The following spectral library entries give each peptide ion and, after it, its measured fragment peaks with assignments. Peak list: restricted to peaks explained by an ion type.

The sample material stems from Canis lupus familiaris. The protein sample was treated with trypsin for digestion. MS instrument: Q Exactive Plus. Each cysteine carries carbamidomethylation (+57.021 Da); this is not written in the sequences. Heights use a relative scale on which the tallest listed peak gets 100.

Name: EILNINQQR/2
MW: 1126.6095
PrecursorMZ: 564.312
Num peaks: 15
86.097 100 imm L/I
87.056 4 imm N
102.055 6 a1+
175.119 18 y1+
200.139 8 int(LN-CO)
215.139 72 a2+
228.134 19 int(LN)
243.133 22 b2+
303.177 6 y2+
338.210 6 b3-H2O+
431.236 8 y3+
545.279 32 y4+
658.363 22 y5+
772.405 38 y6+
885.489 32 y7+
Posterior probability: 99%

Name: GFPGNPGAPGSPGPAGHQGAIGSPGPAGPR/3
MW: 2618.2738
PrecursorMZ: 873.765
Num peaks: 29
226.118 18 int(PGA)
242.113 8 int(PGS)
269.124 87 int(PGN)
302.150 6 b3+
323.171 6 int(PGAP)
456.186 10 b5-NH3+
467.225 7 int(PGAPGS)
494.235 18 int(PGNPGA)
651.355 34 y7+
681.301 7 b8-NH3+
738.389 9 y8+
792.408 10 y18++
795.410 39 y9+
908.494 16 y10+
979.533 9 y11+
1036.553 46 y12+
1164.613 27 y13+
1301.667 11 y14+
1358.693 17 y15+
1526.781 20 y17+
1583.809 6 y18+
1680.856 100 y19+
1767.888 11 y20+
1824.920 10 y21+
1921.962 99 y22+
1992.998 10 y23+
2050.023 9 y24+
2129.058 7 y25-H2O+
2147.075 45 y25+
Posterior probability: 99%

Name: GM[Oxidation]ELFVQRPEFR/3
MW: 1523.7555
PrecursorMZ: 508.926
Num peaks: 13
112.087 22 imm R-NH3
120.081 85 imm F
141.066 64 b2-CH4SO+
175.119 100 y1+
205.064 30 b2+
270.108 22 b3-CH4SO+
322.187 65 y2+
548.282 27 y4+
815.419 21 y6-NH3+
931.513 30 y7+
1078.579 58 y8+
1191.664 63 y9+
1320.705 78 y10+
Posterior probability: 99%

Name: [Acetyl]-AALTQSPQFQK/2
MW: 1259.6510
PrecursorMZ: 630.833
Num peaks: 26
101.071 26 imm Q
120.081 35 imm F
147.113 45 y1+
157.134 17 int(AL-CO)
185.092 100 b2+
185.127 11 int(AL)
215.139 23 int(LT)
226.118 36 int(PQ)
230.113 18 int(TQ)
258.145 22 y2-NH3+
268.166 17 int(ALT-H2O)
270.181 37 a3+
275.172 17 y2+
276.133 14 int(QF)
286.176 13 int(ALT)
298.176 52 b3+
317.145 13 int(TQS)
373.187 16 int(PQF)
399.224 24 b4+
422.240 43 y3+
501.247 16 int(PQFQ)
647.351 80 y5+
734.383 58 y6+
845.417 21 y7-NH3+
862.441 13 y7+
963.490 44 y8+
Posterior probability: 99%

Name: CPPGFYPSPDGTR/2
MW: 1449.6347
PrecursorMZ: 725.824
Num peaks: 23
120.081 15 imm F
133.043 68 a1+
136.076 12 imm Y
155.081 35 int(PG)
175.119 18 y1+
230.096 46 a2+
252.133 5 int(PPG)
258.090 12 b2+
302.150 39 int(PGF)
333.188 86 y3+
355.144 17 b3+
399.204 6 int(PPGF)
412.165 5 b4+
465.213 8 int(PGFY)
545.269 10 y5+
597.282 9 y11++
632.301 10 y6+
645.809 33 y12++
729.352 98 y7+
892.415 32 y8+
1039.484 14 y9+
1096.505 23 y10+
1193.558 100 y11+
Posterior probability: 99%